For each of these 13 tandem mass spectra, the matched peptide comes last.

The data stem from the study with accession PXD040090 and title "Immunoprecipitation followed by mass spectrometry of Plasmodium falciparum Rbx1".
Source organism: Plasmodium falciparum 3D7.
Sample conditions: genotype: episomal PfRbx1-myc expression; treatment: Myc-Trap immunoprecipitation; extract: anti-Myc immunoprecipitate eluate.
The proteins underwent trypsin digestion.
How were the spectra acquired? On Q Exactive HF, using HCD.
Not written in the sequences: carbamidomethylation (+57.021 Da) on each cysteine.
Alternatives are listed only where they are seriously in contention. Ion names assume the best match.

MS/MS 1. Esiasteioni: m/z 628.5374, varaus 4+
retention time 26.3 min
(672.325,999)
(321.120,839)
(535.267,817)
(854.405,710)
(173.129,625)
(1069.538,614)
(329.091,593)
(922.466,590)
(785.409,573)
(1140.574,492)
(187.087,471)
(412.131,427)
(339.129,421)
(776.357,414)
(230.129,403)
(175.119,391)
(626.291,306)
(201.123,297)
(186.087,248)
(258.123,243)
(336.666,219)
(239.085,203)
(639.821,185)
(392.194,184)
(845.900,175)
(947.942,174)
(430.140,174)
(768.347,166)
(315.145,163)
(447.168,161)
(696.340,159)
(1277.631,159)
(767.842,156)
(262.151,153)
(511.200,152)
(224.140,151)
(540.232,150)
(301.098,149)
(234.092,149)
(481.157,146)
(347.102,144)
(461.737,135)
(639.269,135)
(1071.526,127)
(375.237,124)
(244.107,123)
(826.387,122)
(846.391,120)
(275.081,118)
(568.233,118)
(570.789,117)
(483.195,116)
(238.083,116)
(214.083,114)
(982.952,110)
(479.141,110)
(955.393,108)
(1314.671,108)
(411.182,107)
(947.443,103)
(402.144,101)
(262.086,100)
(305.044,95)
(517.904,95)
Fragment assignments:
- 175.119: y1
- 262.151: y2
- 375.237: y3
- 535.267: y4
- 672.325: y5
- 336.666: y5++
- 785.409: y6
- 922.466: y7
- 461.737: y7++
- 1069.538: y8
- 1140.574: y9
- 570.789: y9++
- 1277.631: y10
- 696.340: y11++
- 776.357: y12++
- 517.904: y12+++
- 854.405: y14++
- 947.443: y15++
- 982.952: y16++
- 347.102: b3
- 767.842: y12-NH3++
- 329.091: b3-H2O
- 430.140: b4-H2O
- 173.129: int(TV-CO)
- 201.123: int(TV)
- 230.129: int(AW-CO)
- 234.092: int(CT-CO)
- 244.107: int(WG)
- 258.123: int(AW)
- 262.086: int(CT)
- 275.081: int(CN)
- 315.145: int(AWG)
- 411.182: int(LHC)
- 768.347: y12-NH3++ M+1
- 947.942: y15++ M+1
Ranked matches:
1) EGCTVAWGVCNHAFHLHCISR (prob. 0.99)
Share of listed intensity explained: 65% | Protein: E3 ubiquitin-protein ligase RBX1, putative (PF3D7_0319100, O77367) | Position in protein: 65-85

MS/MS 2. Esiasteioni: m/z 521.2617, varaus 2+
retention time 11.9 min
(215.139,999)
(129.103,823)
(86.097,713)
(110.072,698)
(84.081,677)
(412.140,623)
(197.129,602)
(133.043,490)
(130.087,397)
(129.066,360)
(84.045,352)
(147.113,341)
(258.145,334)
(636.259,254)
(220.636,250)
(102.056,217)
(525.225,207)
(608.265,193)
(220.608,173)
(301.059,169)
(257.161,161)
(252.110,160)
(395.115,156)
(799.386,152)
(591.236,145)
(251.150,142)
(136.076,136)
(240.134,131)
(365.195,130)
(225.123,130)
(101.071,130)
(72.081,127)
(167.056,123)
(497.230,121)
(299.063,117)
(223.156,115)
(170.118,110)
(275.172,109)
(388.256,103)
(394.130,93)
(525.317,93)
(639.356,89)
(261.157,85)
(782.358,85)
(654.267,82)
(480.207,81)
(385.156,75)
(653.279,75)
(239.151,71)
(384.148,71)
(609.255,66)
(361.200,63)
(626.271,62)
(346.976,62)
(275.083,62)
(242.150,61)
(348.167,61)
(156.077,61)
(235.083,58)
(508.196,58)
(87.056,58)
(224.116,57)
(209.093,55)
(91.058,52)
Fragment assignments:
- 147.113: y1
- 275.172: y2
- 388.256: y3
- 525.317: y4
- 639.356: y5
- 799.386: y6
- 654.267: b5
- 129.103: y1-H2O
- 130.087: y1-NH3
- 257.161: y2-H2O
- 258.145: y2-NH3
- 782.358: y6-NH3
- 225.123: b2-H2O
- 385.156: b3-H2O
- 636.259: b5-H2O
- 102.056: a1
- 215.139: a2
- 626.271: a5
- 365.195: int(NHI)
- 412.140: int(CNH)
- 525.225: int(ICNH)
- 84.045: immonium E-H2O
- 84.081: immonium K-NH3
- 86.097: immonium L/I
- 87.056: immonium N
- 101.071: immonium Q
- 110.072: immonium H
- 133.043: immonium C(cam)
Ranked matches:
1) EICNHIQK (prob. 0.99)
Share of listed intensity explained: 65% | Protein: isoleucine--tRNA ligase (PF3D7_1332900, Q8IDZ9) | Position in protein: 1187-1194

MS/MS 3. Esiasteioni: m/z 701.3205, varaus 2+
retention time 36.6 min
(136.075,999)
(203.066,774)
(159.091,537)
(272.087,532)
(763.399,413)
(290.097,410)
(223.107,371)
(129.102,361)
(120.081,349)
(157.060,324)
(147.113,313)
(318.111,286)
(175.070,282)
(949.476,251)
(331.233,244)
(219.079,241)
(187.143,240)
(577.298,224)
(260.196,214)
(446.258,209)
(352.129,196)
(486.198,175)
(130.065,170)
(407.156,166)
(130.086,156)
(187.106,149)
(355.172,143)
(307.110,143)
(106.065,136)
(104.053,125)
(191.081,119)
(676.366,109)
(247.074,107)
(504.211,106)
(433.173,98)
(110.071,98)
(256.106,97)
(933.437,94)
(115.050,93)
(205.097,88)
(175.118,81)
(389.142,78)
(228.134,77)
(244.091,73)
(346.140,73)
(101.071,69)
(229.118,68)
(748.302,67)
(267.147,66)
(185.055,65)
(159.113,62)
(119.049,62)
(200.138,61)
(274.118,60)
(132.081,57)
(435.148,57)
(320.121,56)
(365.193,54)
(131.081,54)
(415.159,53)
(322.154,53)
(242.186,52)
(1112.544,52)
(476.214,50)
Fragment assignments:
- 147.113: y1
- 260.196: y2
- 331.233: y3
- 446.258: y4
- 577.298: y5
- 676.366: y6
- 763.399: y7
- 949.476: y8
- 1112.544: y9
- 203.066: b2
- 290.097: b3
- 129.102: y1-H2O
- 130.086: y1-NH3
- 242.186: y2-H2O
- 185.055: b2-H2O
- 272.087: b3-H2O
- 435.148: b4-H2O
- 175.070: a2
- 159.113: int(SV-CO)
- 187.106: int(SV)
- 219.079: int(MD-CO)
- 247.074: int(MD)
- 256.106: int(WS-H2O)
- 274.118: int(WS)
- 318.111: int(MDA)
- 346.140: int(VMD)
- 433.173: int(SVMD)
- 104.053: immonium M
- 136.075: immonium Y
- 159.091: immonium W
Ranked matches:
1) SDSYWSVMDALK (prob. 0.99)
Share of listed intensity explained: 65% | Protein: Rhoptry neck protein 3 (PF3D7_1252100, Q8I4R5) | Position in protein: 185-196

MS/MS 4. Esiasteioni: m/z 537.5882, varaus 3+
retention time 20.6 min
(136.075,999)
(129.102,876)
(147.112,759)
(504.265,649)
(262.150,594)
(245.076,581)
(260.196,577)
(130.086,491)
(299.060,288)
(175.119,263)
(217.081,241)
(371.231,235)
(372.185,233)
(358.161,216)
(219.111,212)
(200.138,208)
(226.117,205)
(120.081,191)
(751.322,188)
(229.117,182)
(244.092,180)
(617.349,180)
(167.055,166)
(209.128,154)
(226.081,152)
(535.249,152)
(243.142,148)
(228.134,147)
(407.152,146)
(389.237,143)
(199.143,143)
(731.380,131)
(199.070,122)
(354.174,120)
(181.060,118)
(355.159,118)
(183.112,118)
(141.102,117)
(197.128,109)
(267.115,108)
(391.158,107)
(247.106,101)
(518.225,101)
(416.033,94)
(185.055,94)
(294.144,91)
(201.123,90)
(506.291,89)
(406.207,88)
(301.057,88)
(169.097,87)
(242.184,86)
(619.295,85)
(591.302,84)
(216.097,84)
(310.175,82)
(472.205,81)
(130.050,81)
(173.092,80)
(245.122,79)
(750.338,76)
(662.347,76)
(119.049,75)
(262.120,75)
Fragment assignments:
- 147.112: y1
- 260.196: y2
- 389.237: y3
- 504.265: y4
- 617.349: y5
- 243.142: b2
- 372.185: b3
- 535.249: b4
- 751.322: b6
- 129.102: y1-H2O
- 130.086: y1-NH3
- 242.184: y2-H2O
- 371.231: y3-H2O
- 226.117: b2-NH3
- 354.174: b3-H2O
- 355.159: b3-NH3
- 518.225: b4-NH3
- 199.070: int(TD-H2O)
- 200.138: int(NI-CO)
- 201.123: int(ID-CO)
- 216.097: int(NE-CO)
- 217.081: int(TD)
- 226.081: int(NE-H2O)
- 228.134: int(NI)
- 229.117: int(ID)
- 244.092: int(NE)
- 245.076: int(DE)
- 358.161: int(IDE)
- 407.152: int(NEY)
- 472.205: int(DENI)
- 136.075: immonium Y
Ranked matches:
1) KNEYTDENIDEIK (prob. 0.99)
Share of listed intensity explained: 67% | Protein: Inosine-5'-monophosphate dehydrogenase (PF3D7_0920800, Q8I2U5) | Position in protein: 420-432

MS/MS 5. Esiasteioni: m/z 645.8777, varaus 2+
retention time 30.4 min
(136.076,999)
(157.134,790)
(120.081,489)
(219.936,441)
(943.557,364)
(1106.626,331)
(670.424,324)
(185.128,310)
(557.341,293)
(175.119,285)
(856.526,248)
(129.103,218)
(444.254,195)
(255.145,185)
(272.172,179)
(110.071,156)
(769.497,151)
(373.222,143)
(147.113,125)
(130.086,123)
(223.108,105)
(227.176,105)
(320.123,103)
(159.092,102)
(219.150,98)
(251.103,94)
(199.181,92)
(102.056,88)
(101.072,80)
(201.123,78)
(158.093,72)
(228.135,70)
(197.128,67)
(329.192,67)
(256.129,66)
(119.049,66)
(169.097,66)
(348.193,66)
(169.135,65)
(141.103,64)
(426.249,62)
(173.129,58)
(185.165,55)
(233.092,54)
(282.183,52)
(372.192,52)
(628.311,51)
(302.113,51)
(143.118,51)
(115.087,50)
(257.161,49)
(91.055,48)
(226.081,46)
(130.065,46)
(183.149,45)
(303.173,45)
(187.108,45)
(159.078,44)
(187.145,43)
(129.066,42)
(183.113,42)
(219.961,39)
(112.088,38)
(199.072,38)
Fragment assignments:
- 175.119: y1
- 272.172: y2
- 373.222: y3
- 444.254: y4
- 557.341: y5
- 670.424: y6
- 769.497: y7
- 856.526: y8
- 943.557: y9
- 1106.626: y10
- 185.128: b2
- 348.193: b3
- 158.093: y1-NH3
- 255.145: y2-NH3
- 426.249: y4-H2O
- 157.134: a2
- 169.097: int(SV-H2O)
- 187.108: int(SV)
- 199.181: int(LL-CO)
- 223.108: int(YS-CO)
- 227.176: int(LL)
- 233.092: int(YS-H2O)
- 251.103: int(YS)
- 112.088: immonium R-NH3
- 136.076: immonium Y
Ranked matches:
1) AIYSSVLLATPR (prob. 0.99)
Share of listed intensity explained: 61% | Protein: U5 small nuclear ribonucleoprotein component, putative (PF3D7_1003800, Q8IJZ9) | Position in protein: 1081-1092

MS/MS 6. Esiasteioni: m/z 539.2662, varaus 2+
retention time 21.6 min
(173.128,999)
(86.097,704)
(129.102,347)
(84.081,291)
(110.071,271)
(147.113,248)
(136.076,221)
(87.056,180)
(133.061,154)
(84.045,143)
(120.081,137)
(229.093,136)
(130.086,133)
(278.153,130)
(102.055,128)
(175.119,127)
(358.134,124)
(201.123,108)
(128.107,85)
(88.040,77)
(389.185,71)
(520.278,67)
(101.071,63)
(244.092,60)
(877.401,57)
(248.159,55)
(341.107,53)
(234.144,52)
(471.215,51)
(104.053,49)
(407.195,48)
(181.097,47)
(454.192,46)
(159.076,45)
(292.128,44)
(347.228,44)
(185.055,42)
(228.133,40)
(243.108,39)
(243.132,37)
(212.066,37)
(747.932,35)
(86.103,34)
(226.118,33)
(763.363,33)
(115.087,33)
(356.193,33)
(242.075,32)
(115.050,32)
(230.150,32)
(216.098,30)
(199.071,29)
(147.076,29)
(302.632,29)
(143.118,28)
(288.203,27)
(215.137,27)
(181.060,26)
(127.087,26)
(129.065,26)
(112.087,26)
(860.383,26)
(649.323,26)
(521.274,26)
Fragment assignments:
- 147.113: y1
- 278.153: y2
- 407.195: y3
- 520.278: y4
- 649.323: y5
- 763.363: y6
- 877.401: y7
- 201.123: b2
- 129.102: y1-H2O
- 130.086: y1-NH3
- 389.185: y3-H2O
- 860.383: y7-NH3
- 173.128: a2
- 215.137: int(EL-CO)
- 216.098: int(NE-CO)
- 228.133: int(IN)
- 229.093: int(NN)
- 243.132: int(EL)
- 244.092: int(NE)
- 358.134: int(NNE)
- 84.045: immonium E-H2O
- 84.081: immonium K-NH3
- 86.097: immonium L/I
- 87.056: immonium N
- 102.055: immonium E
- 104.053: immonium M
Ranked matches:
1) SINNELEMK (prob. 0.99)
Share of listed intensity explained: 66% | Protein: Protein transport protein SEC16, putative (PF3D7_1119900, Q8IIG8) | Position in protein: 904-912

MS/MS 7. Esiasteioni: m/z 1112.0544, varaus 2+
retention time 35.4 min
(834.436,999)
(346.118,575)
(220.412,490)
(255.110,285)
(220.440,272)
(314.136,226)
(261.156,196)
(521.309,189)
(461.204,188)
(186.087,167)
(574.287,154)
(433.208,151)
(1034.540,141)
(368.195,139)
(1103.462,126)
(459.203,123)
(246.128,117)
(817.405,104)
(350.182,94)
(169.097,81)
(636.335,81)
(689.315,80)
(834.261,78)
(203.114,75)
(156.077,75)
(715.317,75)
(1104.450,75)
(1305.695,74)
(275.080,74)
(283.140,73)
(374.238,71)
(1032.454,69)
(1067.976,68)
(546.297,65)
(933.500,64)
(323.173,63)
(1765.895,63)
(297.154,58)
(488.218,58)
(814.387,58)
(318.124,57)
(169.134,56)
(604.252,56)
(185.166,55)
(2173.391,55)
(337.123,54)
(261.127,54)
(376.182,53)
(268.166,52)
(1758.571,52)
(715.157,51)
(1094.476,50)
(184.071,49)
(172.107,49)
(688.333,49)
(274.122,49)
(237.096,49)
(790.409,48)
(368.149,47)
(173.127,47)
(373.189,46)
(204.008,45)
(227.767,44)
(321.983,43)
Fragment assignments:
- 261.156: y2
- 374.238: y3
- 521.309: y4
- 636.335: y5
- 834.436: y7
- 933.500: y8
- 1034.540: y9
- 1305.695: y12
- 186.087: b2
- 346.118: b3
- 459.203: b4
- 817.405: y7-NH3
- 318.124: a3
- 314.136: int(PTD)
- 373.189: int(CIV)
- 461.204: int(PTDF)
- 488.218: int(CIVD)
- 574.287: int(PTDFL)
- 688.333: int(PTDFLN)
Ranked matches:
1) ANCIVDSGTSAITVPTDFLNK (prob. 0.99)
Share of listed intensity explained: 48% | Protein: Plasmepsin II (PMII, Q8I6V3) | Position in protein: 333-353

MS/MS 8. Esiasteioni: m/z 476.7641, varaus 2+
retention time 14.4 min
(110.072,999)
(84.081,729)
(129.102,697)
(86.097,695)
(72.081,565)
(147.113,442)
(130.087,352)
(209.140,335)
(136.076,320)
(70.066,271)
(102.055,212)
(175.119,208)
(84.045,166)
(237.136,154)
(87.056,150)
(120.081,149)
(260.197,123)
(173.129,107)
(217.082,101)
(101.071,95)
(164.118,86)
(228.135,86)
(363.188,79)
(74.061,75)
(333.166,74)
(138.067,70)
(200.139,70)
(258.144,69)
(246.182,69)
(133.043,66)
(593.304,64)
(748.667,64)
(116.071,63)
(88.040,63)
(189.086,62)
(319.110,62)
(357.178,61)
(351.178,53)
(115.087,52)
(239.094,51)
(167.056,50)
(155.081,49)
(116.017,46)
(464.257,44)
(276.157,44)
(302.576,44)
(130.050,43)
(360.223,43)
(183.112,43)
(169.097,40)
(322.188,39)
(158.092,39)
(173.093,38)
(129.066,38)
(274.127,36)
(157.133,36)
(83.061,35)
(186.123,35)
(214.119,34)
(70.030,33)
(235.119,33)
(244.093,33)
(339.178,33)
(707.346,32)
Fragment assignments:
- 147.113: y1
- 246.182: y2
- 360.223: y3
- 237.136: b2
- 351.178: b3
- 464.257: b4
- 593.304: b5
- 707.346: b6
- 129.102: y1-H2O
- 130.087: y1-NH3
- 333.166: b3-H2O
- 209.140: a2
- 186.123: int(VN-CO)
- 200.139: int(NL-CO)
- 214.119: int(VN)
- 228.135: int(NL)
- 244.093: int(EN)
- 357.178: int(NLE)
- 72.081: immonium V
- 84.045: immonium E-H2O
- 84.081: immonium K-NH3
- 86.097: immonium L/I
- 87.056: immonium N
- 102.055: immonium E
- 110.072: immonium H
Ranked matches:
1) HVNLENVK (prob. 0.99)
Share of listed intensity explained: 68% | Protein: Uncharacterized protein (PF3D7_0822900, Q8IB63) | Position in protein: 773-780

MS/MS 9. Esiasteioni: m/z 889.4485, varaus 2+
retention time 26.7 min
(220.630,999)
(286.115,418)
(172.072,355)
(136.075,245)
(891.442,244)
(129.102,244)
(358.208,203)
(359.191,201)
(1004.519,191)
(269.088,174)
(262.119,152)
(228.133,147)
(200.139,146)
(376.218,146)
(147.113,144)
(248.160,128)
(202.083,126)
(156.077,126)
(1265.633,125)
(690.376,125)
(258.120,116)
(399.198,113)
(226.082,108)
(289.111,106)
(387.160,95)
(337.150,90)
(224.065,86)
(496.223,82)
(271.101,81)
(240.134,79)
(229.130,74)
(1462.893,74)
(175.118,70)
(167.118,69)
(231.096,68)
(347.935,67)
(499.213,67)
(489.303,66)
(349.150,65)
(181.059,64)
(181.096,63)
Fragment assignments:
- 147.113: y1
- 248.160: y2
- 376.218: y3
- 489.303: y4
- 690.376: y6
- 172.072: b2
- 286.115: b3
- 399.198: b4
- 129.102: y1-H2O
- 358.208: y3-H2O
- 359.191: y3-NH3
- 269.088: b3-NH3
- 258.120: a3
- 200.139: int(NI-CO)
- 202.083: int(SN)
- 228.133: int(NI)
- 262.119: int(NF)
- 271.101: int(SNS-H2O)
- 289.111: int(SNS)
Ranked matches:
1) NGNINFNLSNSNIQTK (prob. 0.99)
Share of listed intensity explained: 50% | Protein: Coatomer subunit beta, putative (PF3D7_1429800, Q8ILG6) | Position in protein: 722-737

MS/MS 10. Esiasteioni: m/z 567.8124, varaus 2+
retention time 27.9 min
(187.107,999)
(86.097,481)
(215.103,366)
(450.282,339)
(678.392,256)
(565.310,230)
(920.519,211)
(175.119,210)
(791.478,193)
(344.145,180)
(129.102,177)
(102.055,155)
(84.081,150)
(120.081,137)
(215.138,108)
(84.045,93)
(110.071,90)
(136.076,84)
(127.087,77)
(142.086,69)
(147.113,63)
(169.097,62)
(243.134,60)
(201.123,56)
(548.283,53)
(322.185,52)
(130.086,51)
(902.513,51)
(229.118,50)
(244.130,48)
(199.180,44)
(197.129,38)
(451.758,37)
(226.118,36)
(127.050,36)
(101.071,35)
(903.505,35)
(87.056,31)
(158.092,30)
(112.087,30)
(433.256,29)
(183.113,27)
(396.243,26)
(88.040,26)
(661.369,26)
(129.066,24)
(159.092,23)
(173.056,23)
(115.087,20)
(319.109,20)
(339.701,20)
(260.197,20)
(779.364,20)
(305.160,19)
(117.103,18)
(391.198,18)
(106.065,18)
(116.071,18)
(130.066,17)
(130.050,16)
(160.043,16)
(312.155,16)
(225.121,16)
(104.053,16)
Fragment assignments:
- 175.119: y1
- 322.185: y2
- 450.282: y3
- 565.310: y4
- 678.392: y5
- 339.701: y5++
- 791.478: y6
- 396.243: y6++
- 920.519: y7
- 215.103: b2
- 344.145: b3
- 158.092: y1-NH3
- 305.160: y2-NH3
- 433.256: y3-NH3
- 548.283: y4-NH3
- 661.369: y5-NH3
- 902.513: y7-H2O
- 451.758: y7-H2O++
- 88.040: a1
- 187.107: a2
- 201.123: int(VE-CO)
- 215.138: int(EL-CO)
- 225.121: int(EL-H2O)
- 229.118: int(VE)
- 243.134: int(EL)
- 244.130: int(DK)
- 391.198: int(DKF)
- 84.045: immonium E-H2O
- 84.081: immonium K-NH3
- 86.097: immonium L/I
- 102.055: immonium E
- 112.087: immonium R-NH3
- 120.081: immonium F
Ranked matches:
1) DVELIDKFR (prob. 0.99)
Share of listed intensity explained: 79% | Protein: 26S proteasome regulatory subunit RPN9, putative (PF3D7_1030500, Q8IJA0) | Position in protein: 61-69

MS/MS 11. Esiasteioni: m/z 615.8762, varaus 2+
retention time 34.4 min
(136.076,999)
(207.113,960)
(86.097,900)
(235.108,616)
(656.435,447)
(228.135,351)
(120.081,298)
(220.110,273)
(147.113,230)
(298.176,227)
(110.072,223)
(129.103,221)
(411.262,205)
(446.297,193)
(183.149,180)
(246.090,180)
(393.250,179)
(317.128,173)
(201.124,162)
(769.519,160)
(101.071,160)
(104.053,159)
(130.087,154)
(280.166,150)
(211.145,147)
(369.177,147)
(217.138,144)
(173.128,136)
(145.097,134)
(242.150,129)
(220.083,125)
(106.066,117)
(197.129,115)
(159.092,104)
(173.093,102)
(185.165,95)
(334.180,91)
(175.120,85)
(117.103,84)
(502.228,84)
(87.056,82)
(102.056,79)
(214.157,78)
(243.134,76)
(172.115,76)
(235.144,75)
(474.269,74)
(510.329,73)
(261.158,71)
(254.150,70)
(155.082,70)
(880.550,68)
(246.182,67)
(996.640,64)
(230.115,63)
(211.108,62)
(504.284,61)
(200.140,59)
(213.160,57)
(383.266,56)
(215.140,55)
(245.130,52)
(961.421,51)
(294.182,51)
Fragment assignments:
- 147.113: y1
- 246.182: y2
- 446.297: y4
- 656.435: y6
- 769.519: y7
- 996.640: y9
- 235.108: b2
- 334.180: b3
- 129.103: y1-H2O
- 130.087: y1-NH3
- 880.550: y8-NH3
- 207.113: a2
- 173.128: int(IS-CO)
- 183.149: int(LP-CO)
- 185.165: int(LV-CO)
- 200.140: int(VQ-CO)
- 201.124: int(IS)
- 211.145: int(LP)
- 213.160: int(LV)
- 214.157: int(QL-CO)
- 228.135: int(VQ)
- 242.150: int(QL)
- 280.166: int(PIS-H2O)
- 298.176: int(PIS)
- 411.262: int(LPIS)
- 504.284: int(YVQL)
- 510.329: int(PISLV)
- 86.097: immonium L/I
- 101.071: immonium Q
- 136.076: immonium Y
Ranked matches:
1) AYVQLPISLVK (prob. 0.99)
Share of listed intensity explained: 66% | Protein: Eukaryotic translation initiation factor 3 subunit F, putative (PF3D7_0918300, Q8I2X0) | Position in protein: 169-179

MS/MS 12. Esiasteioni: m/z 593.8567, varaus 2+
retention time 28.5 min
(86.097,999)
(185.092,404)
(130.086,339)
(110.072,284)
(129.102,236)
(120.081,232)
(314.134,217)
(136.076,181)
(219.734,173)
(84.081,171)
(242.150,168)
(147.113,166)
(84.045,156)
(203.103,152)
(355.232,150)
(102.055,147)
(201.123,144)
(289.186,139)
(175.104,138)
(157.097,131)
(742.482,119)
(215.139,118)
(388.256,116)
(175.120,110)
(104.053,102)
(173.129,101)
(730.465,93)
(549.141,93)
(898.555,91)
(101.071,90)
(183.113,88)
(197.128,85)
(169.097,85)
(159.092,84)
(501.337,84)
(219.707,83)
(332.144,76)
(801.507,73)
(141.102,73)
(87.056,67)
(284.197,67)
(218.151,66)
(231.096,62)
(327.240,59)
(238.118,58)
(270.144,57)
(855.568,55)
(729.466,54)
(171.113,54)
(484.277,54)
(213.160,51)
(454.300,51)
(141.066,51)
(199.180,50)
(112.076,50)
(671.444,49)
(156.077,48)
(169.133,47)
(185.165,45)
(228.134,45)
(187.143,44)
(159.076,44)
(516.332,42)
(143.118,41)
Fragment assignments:
- 147.113: y1
- 218.151: y2
- 289.186: y3
- 388.256: y4
- 501.337: y5
- 671.444: y7
- 742.482: y8
- 855.568: y9
- 203.103: b2
- 332.144: b3
- 129.102: y1-H2O
- 130.086: y1-NH3
- 201.123: y2-NH3
- 185.092: b2-H2O
- 314.134: b3-H2O
- 175.104: a2
- 143.118: int(AV-CO)
- 171.113: int(AV)
- 185.165: int(VI-CO)
- 213.160: int(VI)
- 231.096: int(TE)
- 242.150: int(AAV)
- 284.197: int(AVI)
- 355.232: int(IAAV)
- 84.045: immonium E-H2O
- 84.081: immonium K-NH3
- 86.097: immonium L/I
- 102.055: immonium E
Ranked matches:
1) TTEIAAVIVAAK (prob. 0.99)
Share of listed intensity explained: 59% | Protein: RIFIN (rif, Q2XRI2) | Position in protein: 131-142

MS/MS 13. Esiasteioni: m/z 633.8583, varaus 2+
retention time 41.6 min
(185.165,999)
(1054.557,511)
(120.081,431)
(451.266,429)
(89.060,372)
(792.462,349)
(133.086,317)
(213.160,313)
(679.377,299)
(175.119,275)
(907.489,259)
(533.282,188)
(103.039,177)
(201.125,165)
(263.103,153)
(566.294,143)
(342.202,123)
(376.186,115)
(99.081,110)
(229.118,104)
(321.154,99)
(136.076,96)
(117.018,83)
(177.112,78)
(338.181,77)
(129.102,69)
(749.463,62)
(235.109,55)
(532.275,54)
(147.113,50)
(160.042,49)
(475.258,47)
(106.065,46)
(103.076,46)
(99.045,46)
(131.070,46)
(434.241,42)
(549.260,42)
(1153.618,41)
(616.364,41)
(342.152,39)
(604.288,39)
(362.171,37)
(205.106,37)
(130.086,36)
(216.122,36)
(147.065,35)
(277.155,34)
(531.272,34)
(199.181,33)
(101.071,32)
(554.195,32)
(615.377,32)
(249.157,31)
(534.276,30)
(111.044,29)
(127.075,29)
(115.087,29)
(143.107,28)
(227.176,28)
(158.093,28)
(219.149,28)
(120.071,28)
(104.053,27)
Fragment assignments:
- 175.119: y1
- 338.181: y2
- 451.266: y3
- 566.294: y4
- 679.377: y5
- 792.462: y6
- 907.489: y7
- 1054.557: y8
- 1153.618: y9
- 213.160: b2
- 475.258: b4
- 158.093: y1-NH3
- 321.154: y2-NH3
- 434.241: y3-NH3
- 185.165: a2
- 199.181: int(IL-CO)
- 201.125: int(DI-CO)
- 227.176: int(IL)
- 229.118: int(DI)
- 235.109: int(FD-CO)
- 249.157: int(LY-CO)
- 263.103: int(FD)
- 277.155: int(LY)
- 342.202: int(DIL)
- 362.171: int(VFD)
- 376.186: int(FDI)
- 120.081: immonium F
- 136.076: immonium Y
Ranked matches:
1) LVFDILDLYR (prob. 0.99)
Share of listed intensity explained: 68% | Protein: Proline--tRNA ligase (proRS, Q8I5R7) | Position in protein: 423-432